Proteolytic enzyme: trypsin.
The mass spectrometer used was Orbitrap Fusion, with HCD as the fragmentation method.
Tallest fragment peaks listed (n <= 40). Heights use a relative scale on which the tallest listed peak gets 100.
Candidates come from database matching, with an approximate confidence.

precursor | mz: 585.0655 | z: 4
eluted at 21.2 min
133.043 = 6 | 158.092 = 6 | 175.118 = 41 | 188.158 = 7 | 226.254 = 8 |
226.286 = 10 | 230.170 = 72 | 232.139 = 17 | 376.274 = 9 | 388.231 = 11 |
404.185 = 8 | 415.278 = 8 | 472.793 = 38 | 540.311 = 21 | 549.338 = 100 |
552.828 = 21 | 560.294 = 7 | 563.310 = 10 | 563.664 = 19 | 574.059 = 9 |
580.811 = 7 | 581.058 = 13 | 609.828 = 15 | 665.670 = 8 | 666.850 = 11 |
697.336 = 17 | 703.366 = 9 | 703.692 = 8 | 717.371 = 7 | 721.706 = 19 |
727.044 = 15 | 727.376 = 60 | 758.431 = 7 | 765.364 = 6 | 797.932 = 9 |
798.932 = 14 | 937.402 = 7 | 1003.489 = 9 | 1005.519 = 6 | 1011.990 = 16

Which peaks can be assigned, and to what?
175.118  y1
388.231  y4(2+)
560.294  y7(2+)
697.336  y9(2+)
665.670  y12(3+)
415.278  b3(2+)
472.793  b4(2+)
609.828  b6(2+)
666.850  b7(2+)
717.371  b8(2+)
721.706  b12(3+)
158.092  y1-NH3
758.431  y4-NH3
580.811  parent-NH3(4+)
133.043  immonium C(cam)
230.170  tag ion
581.058  parent-NH3(4+) 13C

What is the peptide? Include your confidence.
[TMT6plex]-LK[TMT6plex]EDC[Carbamidomethyl]NNTENK[TMT6plex]ER
Est. probability: 0.99
Competing matches: -

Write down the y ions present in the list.
y1, y4, y7, y9 and y12.